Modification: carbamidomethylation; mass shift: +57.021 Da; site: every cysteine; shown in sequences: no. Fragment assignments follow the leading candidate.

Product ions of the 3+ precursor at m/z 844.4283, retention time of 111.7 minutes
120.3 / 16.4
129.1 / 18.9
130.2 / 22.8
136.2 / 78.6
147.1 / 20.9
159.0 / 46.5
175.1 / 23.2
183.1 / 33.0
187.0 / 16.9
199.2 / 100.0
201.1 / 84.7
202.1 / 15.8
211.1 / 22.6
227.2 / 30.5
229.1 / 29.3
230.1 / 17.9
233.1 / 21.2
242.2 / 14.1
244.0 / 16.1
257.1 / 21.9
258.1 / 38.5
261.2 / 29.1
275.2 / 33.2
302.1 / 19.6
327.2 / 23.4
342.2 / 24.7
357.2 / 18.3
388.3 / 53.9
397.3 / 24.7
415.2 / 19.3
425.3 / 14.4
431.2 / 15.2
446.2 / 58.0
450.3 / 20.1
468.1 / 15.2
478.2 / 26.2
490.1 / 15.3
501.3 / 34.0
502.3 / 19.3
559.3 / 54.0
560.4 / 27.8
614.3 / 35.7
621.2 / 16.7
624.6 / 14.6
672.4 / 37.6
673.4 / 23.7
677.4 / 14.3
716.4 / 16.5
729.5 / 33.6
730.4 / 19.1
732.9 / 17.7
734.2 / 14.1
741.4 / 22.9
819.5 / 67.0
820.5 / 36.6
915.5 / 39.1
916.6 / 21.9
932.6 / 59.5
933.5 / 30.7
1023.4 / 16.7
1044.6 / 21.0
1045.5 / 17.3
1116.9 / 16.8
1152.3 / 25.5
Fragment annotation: y(1) +K 147.1, y(2) +Q 275.2, y(3) +L 388.3, y(4) +L 501.3, y(5) +L 614.3, y(6) +D 729.5, y(7) +W 915.5, y(8) +E 1044.6, b(2) +LI 227.2, b(3) +D 342.2, b(7) 734.2, y(1)-H2O 129.1, y(2)-H2O 257.1, y(2)-NH3 258.1, b(7)-H2O 716.4, a(2) 199.2, immonium Y 136.2, immonium W 159.0, y(6) isotope 730.4, y(7) isotope 916.6, y(8) isotope 1045.5
Rank 1: LIDGATYLFTNDYEWDLLLQK, very strong, 99%
PTMs: none; Elemental formula: C119H175N25O36; Bond coverage: 11 of 20; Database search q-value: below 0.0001; Source protein: Adenosine kinase (MSMEG_4270, A0R059); Protein's organism: Mycolicibacterium smegmatis; Observed mass: 2530.263 Da

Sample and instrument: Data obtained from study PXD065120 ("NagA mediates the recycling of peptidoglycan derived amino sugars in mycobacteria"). The sample was prepared from Mycolicibacterium smegmatis. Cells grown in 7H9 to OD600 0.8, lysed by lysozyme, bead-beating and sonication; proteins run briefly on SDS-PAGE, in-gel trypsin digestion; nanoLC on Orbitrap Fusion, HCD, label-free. Experimental condition: material: whole cells; medium: Middlebrook 7H9; time: mid-exponential phase (OD600 0.8); genotype: wild type. The proteins had been digested by trypsin. Acquisition was done on Orbitrap Fusion. Fragment m/z values are accurate only to about 0.5.